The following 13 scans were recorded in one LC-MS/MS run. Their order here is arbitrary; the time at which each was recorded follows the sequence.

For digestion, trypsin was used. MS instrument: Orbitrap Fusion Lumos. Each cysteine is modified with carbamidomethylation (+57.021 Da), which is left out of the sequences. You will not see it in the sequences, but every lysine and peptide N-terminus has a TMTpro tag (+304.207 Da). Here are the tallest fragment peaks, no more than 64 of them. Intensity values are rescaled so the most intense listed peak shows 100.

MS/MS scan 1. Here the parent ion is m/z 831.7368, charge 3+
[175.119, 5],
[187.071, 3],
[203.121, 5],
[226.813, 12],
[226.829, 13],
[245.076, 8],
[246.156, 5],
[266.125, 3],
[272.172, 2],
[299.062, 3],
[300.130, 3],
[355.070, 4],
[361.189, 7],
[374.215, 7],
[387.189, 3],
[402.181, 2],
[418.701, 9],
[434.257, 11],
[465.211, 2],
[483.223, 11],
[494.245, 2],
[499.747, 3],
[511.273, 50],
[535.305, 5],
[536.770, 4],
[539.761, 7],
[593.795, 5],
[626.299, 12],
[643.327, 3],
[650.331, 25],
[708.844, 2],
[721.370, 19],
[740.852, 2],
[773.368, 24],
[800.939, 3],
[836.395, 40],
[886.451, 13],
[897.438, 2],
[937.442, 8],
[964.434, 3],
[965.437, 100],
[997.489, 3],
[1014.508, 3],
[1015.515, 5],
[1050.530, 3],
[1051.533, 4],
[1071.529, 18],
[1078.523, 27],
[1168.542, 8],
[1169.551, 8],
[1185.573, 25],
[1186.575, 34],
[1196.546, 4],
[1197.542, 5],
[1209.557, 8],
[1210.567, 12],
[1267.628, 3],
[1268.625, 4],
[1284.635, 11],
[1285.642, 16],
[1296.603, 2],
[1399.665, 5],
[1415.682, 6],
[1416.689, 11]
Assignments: 965.437 (b6) | 511.273 (y4) | 836.395 (b5) | 1186.575 (y10 iso1) | 1078.523 (b7) | 650.331 (b3) | 1185.573 (y10) | 773.368 (y6) | 721.370 (b4) | 1071.529 (y9) | 1285.642 (y11 iso1) | 886.451 (y7) | 626.299 (y5) | 1210.567 (b8 iso1) | 1284.635 (y11) | 434.257 (b1) | 937.442 (a6) | 1169.551 (y10-NH3 iso1) | 1209.557 (b8) | 245.076 (DE internal) | 1168.542 (y10-NH3) | 374.215 (y3) | 1415.682 (y12) | 246.156 (y2) | 175.119 (y1) | 535.305 (b2) | 1051.533 (a7 iso1) | 1268.625 (y11-NH3 iso1) | 387.189 (y6^2+) | 1050.530 (a7) | 1014.508 (y8) | 266.125 (HQ internal) | 300.130 (NGQ internal) | 187.071 (DA internal) | 997.489 (y8-NH3) | 1267.628 (y11-NH3) | 402.181 (MVNG internal) | 494.245 (y4-NH3)
Best candidate: ETDADEIMVNGQIFDHQAR (99%)
Eluted at 67.0 min

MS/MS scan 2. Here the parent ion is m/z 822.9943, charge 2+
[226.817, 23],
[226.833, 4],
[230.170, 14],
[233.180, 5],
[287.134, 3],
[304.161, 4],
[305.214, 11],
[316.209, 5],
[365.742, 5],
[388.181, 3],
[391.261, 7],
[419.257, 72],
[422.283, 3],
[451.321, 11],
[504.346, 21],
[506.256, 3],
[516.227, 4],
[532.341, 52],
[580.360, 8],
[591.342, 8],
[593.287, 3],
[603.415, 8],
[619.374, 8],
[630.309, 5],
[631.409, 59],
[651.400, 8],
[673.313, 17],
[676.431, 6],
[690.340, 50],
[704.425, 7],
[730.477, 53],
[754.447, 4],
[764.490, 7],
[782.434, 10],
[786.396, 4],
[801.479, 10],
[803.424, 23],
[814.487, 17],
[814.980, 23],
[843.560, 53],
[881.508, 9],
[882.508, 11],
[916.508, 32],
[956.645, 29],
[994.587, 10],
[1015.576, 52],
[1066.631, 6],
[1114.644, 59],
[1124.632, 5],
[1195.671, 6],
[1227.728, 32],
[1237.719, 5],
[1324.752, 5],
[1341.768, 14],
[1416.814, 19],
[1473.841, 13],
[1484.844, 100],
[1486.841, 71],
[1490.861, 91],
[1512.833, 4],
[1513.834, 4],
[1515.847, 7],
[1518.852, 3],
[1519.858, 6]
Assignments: 419.257 (b1) | 532.341 (b2) | 504.346 (a2) | 814.487 (prec-NH3^2+) | 305.214 (tag ion) | 451.321 (y1) | 782.434 (b4) | 994.587 (b6) | 881.508 (b5) | 580.360 (y2) | 619.374 (b3) | 651.400 (y3) | 391.261 (a1) | 764.490 (y4) | 754.447 (a4)
Best candidate: NLSYVLAEK (99%)
Eluted at 73.2 min

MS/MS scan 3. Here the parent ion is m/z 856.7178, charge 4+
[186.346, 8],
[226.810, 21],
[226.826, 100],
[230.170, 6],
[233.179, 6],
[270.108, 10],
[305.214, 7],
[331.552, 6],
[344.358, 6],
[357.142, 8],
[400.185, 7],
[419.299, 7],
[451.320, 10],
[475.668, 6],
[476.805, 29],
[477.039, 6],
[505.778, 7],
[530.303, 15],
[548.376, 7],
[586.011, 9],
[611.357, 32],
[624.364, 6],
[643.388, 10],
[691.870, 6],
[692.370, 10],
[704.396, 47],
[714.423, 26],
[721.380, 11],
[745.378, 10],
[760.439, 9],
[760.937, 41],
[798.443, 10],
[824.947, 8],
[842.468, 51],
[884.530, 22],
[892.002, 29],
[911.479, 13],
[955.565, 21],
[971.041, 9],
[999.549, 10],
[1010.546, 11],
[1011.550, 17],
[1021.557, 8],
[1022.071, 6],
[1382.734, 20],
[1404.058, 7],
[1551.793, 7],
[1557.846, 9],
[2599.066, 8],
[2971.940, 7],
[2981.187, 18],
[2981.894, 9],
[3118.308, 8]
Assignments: 842.468 (b10^2+) | 704.396 (b8^2+) | 760.937 (b9^2+) | 611.357 (b7^2+) | 476.805 (b4^2+) | 892.002 (b11^2+) | 714.423 (y6) | 884.530 (y8) | 955.565 (y9) | 1382.734 (y14) | 530.303 (y4) | 692.370 (y14^2+ iso1) | 643.388 (y5) | 270.108 (PGD internal) | 971.041 (b13^2+) | 357.142 (PGDS internal) | 1021.557 (b14^2+) | 305.214 (tag ion) | 691.870 (y14^2+)
Best candidate: SGAKPGDWIYVTGTPGDSAAGLAILQNR (99%)
Eluted at 83.5 min

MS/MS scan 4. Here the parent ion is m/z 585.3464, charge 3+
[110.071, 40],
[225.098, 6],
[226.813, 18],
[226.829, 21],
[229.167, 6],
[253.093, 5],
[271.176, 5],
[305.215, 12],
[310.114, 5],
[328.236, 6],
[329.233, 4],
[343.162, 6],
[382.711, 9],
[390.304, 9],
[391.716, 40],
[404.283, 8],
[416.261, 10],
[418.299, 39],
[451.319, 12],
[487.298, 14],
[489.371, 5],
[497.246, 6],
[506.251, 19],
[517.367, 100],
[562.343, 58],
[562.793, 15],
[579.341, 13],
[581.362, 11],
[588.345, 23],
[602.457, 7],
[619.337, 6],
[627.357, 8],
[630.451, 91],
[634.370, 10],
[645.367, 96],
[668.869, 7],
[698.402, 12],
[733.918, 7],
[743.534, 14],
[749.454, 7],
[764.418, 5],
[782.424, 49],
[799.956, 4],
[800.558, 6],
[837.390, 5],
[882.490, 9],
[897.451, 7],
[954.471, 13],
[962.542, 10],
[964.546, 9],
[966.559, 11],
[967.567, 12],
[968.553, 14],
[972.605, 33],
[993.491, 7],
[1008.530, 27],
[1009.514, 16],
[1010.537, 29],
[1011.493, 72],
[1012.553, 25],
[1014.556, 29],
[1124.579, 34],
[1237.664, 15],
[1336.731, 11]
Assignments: 517.367 (b2) | 645.367 (y7) | 630.451 (b3) | 1011.493 (y11) | 782.424 (y8) | 110.071 (immonium H) | 391.716 (y8^2+) | 418.299 (b1) | 1124.579 (y12) | 972.605 (b7) | 588.345 (y6) | 506.251 (y11^2+) | 562.793 (y12^2+) | 1237.664 (y13) | 487.298 (y5) | 743.534 (b4) | 954.471 (y10) | 579.341 (prec-H2O^3+) | 305.215 (tag ion) | 698.402 (b12^2+) | 1336.731 (y14) | 416.261 (y4) | 634.370 (b10^2+) | 390.304 (a1) | 382.711 (y8-H2O^2+) | 627.357 (y7-H2O) | 897.451 (y9) | 668.869 (y14^2+) | 993.491 (y11-H2O) | 733.918 (b13^2+) | 602.457 (a3) | 619.337 (y13^2+) | 800.558 (b5) | 225.098 (DH-CO internal) | 497.246 (y11-H2O^2+) | 343.162 (IGGD internal) | 489.371 (a2) | 271.176 (y2-NH3) | 764.418 (y8-H2O) | 253.093 (DH internal) | 310.114 (GDH internal)
Best candidate: LVIIGGDHGTAGAIR (99%)
Eluted at 64.2 min

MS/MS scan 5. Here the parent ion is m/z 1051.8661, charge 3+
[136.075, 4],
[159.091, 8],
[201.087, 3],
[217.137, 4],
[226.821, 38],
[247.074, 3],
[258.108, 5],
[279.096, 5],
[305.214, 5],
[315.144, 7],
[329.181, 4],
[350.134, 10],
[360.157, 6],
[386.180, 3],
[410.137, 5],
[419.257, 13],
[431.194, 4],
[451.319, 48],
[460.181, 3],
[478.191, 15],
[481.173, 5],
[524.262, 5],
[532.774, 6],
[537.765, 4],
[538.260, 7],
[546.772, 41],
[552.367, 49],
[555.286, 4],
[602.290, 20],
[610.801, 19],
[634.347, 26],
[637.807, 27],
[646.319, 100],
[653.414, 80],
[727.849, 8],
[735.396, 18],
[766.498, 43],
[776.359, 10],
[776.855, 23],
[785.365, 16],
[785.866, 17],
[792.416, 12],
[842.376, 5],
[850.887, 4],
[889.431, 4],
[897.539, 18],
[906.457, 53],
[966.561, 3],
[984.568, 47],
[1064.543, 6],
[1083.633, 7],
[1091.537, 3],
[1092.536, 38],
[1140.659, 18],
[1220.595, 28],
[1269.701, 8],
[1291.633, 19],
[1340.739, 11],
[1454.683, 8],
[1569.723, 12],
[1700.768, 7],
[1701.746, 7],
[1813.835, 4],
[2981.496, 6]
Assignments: 653.414 (y3) | 906.457 (b6) | 552.367 (y2) | 451.319 (y1) | 984.568 (y6) | 766.498 (y4) | 1092.536 (b7) | 1220.595 (b8) | 634.347 (b3) | 1291.633 (b9) | 1140.659 (y8) | 735.396 (b4) | 897.539 (y5) | 478.191 (QAYD internal) | 419.257 (b1) | 1569.723 (b11) | 792.416 (b5) | 1340.739 (y10) | 350.134 (AYD internal) | 1269.701 (y9) | 1454.683 (b10) | 159.091 (immonium W) | 315.144 (WQ internal) | 1083.633 (y7) | 1700.768 (b12) | 360.157 (DMI internal) | 1064.543 (a7) | 279.096 (YD internal) | 481.173 (AYDM internal) | 410.137 (YDM internal) | 305.214 (tag ion) | 258.108 (AEG internal) | 136.075 (immonium Y) | 431.194 (DMIA internal) | 889.431 (b6-NH3) | 1813.835 (b13) | 201.087 (AE internal) | 247.074 (DM internal) | 386.180 (WQA internal) | 966.561 (y6-H2O)
Best candidate: NSQTGNWQAYDMIAEGVSMITTK (99%)
Eluted at 93.4 min

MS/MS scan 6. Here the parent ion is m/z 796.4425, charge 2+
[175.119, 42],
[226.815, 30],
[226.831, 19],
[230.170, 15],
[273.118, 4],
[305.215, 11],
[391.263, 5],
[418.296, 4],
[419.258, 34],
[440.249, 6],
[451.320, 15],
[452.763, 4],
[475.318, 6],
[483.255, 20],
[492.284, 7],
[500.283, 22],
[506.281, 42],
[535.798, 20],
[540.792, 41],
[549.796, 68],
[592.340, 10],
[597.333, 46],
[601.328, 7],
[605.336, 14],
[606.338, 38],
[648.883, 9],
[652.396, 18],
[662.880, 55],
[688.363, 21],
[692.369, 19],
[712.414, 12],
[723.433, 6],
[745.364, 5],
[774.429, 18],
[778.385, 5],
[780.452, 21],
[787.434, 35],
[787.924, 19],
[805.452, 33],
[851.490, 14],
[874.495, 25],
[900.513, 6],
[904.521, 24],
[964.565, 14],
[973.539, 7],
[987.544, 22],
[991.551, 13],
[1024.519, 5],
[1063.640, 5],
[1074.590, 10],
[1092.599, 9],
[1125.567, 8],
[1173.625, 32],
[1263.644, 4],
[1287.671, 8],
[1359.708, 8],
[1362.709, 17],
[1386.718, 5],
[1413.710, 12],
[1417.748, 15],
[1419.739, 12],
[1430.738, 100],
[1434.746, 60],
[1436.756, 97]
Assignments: 175.119 (y1) | 787.434 (y7) | 419.258 (b1) | 805.452 (b4) | 1173.625 (y10) | 904.521 (b5) | 500.283 (y4) | 987.544 (y9) | 688.363 (y6) | 483.255 (y4-NH3) | 692.369 (b3) | 787.924 (prec-NH3^2+) | 605.336 (b2) | 991.551 (b6) | 305.215 (tag ion) | 1074.590 (b7-H2O) | 1092.599 (b7) | 601.328 (y5) | 973.539 (b6-H2O) | 900.513 (y8) | 391.263 (a1) | 273.118 (y2-NH3)
Best candidate: NWSLVSTPLDR (99%)
Eluted at 75.8 min

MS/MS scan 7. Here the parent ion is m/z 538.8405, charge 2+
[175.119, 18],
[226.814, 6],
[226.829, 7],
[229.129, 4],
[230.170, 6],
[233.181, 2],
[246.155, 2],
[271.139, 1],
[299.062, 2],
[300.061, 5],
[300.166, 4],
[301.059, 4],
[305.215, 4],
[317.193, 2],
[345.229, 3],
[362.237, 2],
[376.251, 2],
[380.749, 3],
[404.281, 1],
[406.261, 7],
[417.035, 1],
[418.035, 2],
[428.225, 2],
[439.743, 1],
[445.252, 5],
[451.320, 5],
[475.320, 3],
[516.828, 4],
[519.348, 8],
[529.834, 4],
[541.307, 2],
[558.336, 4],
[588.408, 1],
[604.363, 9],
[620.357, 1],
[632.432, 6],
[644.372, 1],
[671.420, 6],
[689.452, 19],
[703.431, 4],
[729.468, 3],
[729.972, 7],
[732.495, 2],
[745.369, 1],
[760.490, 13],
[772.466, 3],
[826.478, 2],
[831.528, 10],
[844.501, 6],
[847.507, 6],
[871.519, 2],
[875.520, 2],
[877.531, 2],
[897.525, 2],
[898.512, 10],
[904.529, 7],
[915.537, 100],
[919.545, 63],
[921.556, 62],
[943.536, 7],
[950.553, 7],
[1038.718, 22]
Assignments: 689.452 (b4) | 175.119 (y1) | 760.490 (b5) | 831.528 (b6) | 519.348 (b2) | 406.261 (b1) | 632.432 (b3) | 671.420 (y7) | 445.252 (y5) | 300.166 (y3-NH3) | 558.336 (y6) | 229.129 (y2-NH3) | 305.215 (tag ion) | 529.834 (prec-H2O^2+) | 541.307 (y6-NH3) | 317.193 (y3) | 246.155 (y2) | 732.495 (a5) | 428.225 (y5-NH3) | 271.139 (GAAA internal)
Best candidate: TLLGAAAR (99%)
Eluted at 52.7 min

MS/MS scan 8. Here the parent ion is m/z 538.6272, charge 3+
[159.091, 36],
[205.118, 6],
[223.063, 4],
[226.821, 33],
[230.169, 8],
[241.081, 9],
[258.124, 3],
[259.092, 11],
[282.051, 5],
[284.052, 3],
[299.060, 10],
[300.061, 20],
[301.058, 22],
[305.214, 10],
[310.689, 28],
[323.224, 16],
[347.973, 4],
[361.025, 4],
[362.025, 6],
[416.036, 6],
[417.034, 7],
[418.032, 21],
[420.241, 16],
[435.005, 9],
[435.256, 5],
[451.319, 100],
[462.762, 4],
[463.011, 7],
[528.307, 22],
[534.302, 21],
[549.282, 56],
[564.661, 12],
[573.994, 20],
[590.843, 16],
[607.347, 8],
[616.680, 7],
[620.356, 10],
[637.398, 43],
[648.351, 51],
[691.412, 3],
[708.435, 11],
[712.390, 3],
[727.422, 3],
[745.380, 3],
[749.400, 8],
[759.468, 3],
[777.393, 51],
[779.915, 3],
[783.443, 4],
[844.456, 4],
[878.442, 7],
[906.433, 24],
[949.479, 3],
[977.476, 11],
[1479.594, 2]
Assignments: 451.319 (y1) | 549.282 (b2) | 777.393 (b4) | 648.351 (b3) | 637.398 (y2) | 159.091 (immonium W) | 310.689 (y2-NH3^2+) | 906.433 (b5) | 420.241 (b1) | 708.435 (y3) | 259.092 (EE internal) | 977.476 (b6) | 620.356 (a3) | 305.214 (tag ion) | 241.081 (EE-H2O internal) | 749.400 (a4) | 878.442 (a5) | 691.412 (y3-NH3) | 258.124 (AW internal) | 949.479 (a6)
Best candidate: DEVEEAWK (99%)
Eluted at 60.6 min

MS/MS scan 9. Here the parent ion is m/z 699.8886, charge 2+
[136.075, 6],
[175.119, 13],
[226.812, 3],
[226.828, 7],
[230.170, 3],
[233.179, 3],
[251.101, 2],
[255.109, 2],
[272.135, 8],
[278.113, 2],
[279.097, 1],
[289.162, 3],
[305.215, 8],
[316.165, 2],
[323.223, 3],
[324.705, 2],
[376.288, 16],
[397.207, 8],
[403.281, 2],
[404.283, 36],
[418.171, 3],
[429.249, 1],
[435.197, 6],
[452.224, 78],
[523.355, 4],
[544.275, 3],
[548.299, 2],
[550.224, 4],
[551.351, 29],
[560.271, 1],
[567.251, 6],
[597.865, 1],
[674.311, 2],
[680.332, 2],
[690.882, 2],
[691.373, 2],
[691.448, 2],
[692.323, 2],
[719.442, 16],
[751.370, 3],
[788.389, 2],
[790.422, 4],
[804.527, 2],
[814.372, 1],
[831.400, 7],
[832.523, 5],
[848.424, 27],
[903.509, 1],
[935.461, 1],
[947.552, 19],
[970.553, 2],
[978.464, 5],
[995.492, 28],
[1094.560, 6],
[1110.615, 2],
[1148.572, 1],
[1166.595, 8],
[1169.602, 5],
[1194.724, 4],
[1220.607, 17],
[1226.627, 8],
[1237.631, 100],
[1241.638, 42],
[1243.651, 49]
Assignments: 452.224 (y3) | 404.283 (b1) | 551.351 (b2) | 995.492 (y8) | 848.424 (y7) | 947.552 (b6) | 376.288 (a1) | 719.442 (b4) | 175.119 (y1) | 305.215 (tag ion) | 397.207 (PAID internal) | 272.135 (y2-NH3) | 831.400 (y7-NH3) | 136.075 (immonium Y) | 435.197 (y3-NH3) | 567.251 (y4) | 978.464 (y8-NH3) | 832.523 (b5) | 523.355 (a2) | 550.224 (y4-NH3) | 751.370 (y6) | 289.162 (y2) | 251.101 (DY-CO internal) | 680.332 (y5) | 691.373 (prec-NH3^2+) | 1110.615 (b7) | 316.165 (FPA internal) | 674.311 (PAIDYN internal) | 804.527 (a5) | 690.882 (prec-H2O^2+) | 691.448 (a4) | 278.113 (YN internal) | 429.249 (FPAI internal) | 560.271 (PAIDY internal) | 279.097 (DY internal)
Best candidate: VFPAIDYNR (99%)
Eluted at 69.5 min

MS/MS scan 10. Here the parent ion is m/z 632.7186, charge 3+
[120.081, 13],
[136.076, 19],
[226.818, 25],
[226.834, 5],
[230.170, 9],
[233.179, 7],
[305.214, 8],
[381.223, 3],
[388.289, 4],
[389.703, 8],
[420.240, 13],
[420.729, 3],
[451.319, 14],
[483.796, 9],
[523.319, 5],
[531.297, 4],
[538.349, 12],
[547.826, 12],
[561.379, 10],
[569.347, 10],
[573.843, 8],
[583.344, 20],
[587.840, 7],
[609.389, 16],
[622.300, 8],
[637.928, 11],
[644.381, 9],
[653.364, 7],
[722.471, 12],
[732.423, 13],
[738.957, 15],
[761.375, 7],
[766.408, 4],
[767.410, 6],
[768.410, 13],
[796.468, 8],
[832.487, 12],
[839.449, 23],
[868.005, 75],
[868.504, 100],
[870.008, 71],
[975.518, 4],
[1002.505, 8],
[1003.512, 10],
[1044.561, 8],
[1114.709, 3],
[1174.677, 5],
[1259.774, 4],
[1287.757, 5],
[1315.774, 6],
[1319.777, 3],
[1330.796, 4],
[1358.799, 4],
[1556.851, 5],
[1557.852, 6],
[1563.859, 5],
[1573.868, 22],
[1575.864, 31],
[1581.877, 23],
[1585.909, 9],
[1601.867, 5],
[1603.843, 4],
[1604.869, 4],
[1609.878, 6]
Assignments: 609.389 (y3) | 738.957 (y11^2+) | 451.319 (y1) | 420.240 (b1) | 722.471 (y4) | 538.349 (y2) | 637.928 (y9^2+) | 644.381 (b9^2+) | 389.703 (b4^2+) | 305.214 (tag ion) | 622.300 (b3) | 1044.561 (b7-NH3) | 587.840 (b8^2+) | 761.375 (b4-NH3) | 1174.677 (b8) | 1287.757 (b9) | 531.297 (b7^2+) | 1358.799 (b10) | 1330.796 (a10)
Best candidate: DSDRILGILASK (99%)
Eluted at 77.3 min

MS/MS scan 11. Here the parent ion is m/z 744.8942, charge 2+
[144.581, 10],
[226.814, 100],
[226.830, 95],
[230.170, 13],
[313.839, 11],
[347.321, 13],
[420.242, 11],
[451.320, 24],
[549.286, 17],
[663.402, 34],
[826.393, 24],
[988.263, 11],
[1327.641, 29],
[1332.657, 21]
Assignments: 663.402 (y3) | 826.393 (b4) | 451.320 (y1) | 549.286 (b2) | 420.242 (b1)
Best candidate: DEYNPDK (95%)
Eluted at 41.2 min

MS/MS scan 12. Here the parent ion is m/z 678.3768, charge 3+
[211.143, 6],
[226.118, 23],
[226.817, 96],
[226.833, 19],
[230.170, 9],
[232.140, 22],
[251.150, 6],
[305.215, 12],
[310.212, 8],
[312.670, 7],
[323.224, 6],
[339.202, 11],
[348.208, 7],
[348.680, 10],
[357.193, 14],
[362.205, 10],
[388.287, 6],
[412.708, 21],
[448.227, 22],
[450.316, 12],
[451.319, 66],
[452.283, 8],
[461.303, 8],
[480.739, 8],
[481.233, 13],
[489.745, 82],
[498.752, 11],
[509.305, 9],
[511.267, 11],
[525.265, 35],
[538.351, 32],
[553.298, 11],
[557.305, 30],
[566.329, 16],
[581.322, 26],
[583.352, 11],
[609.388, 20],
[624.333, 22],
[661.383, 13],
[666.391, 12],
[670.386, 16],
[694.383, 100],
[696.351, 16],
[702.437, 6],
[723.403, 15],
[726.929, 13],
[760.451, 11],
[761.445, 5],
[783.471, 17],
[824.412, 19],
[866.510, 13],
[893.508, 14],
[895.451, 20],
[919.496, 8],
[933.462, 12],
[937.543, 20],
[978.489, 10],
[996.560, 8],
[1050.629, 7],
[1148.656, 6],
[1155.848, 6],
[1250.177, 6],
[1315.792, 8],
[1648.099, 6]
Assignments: 694.383 (b4) | 557.305 (y5) | 232.140 (y2) | 937.543 (y9-CH4SO) | 783.471 (y7) | 670.386 (y6) | 566.329 (b3) | 866.510 (y8-CH4SO) | 666.391 (a4) | 305.215 (tag ion) | 509.305 (b2) | 919.496 (b6) | 1050.629 (y10-CH4SO)
Best candidate: GFGQPQLAM[Oxidation]ILPLDGR (99%)
Probably mixed in: TM[Oxidation]AVVAPLVLHLPAEEIASK/4 at m/z 679.15, with 451.319 (y1) | 538.351 (y2) | 553.298 (b2) | 609.388 (y3) | 624.333 (b3) | 723.403 (b4) | 893.508 (b6) | 1315.792 (b10)
Eluted at 85.1 min

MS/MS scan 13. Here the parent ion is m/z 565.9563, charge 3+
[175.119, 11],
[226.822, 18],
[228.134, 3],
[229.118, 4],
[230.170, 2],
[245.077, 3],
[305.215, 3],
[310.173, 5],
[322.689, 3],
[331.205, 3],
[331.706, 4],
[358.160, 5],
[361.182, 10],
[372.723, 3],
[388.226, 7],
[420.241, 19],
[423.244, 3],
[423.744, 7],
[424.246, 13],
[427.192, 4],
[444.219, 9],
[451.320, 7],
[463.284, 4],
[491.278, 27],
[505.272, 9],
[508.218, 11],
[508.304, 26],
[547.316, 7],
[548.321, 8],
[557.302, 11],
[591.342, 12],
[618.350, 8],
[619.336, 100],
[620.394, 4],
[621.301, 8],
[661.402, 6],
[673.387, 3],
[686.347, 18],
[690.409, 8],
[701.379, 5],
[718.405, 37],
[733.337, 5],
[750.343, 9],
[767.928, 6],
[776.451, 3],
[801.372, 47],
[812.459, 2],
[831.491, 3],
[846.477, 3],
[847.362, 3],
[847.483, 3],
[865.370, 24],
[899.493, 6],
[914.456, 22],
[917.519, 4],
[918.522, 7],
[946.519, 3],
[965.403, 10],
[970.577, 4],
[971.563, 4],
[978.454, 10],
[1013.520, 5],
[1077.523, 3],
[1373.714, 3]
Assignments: 619.336 (b3) | 801.372 (y7-CH4SO) | 718.405 (b4) | 491.278 (b2) | 865.370 (y7) | 914.456 (y8-CH4SO) | 420.241 (b1) | 686.347 (y6-CH4SO) | 591.342 (a3) | 508.218 (y4) | 557.302 (y5-CH4SO) | 175.119 (y1) | 361.182 (y3) | 978.454 (y8) | 444.219 (y4-CH4SO) | 750.343 (y6) | 690.409 (a4) | 621.301 (y5) | 918.522 (a6) | 701.379 (b4-NH3) | 1013.520 (y9-CH4SO) | 358.160 (LDE internal) | 463.284 (a2) | 229.118 (LD internal) | 305.215 (tag ion) | 228.134 (QV internal) | 946.519 (b6) | 245.077 (DE internal) | 847.362 (y7-H2O) | 831.491 (b5) | 1077.523 (y9)
Best candidate: DAQVLDELM[Oxidation]GER (99%)
Eluted at 65.8 min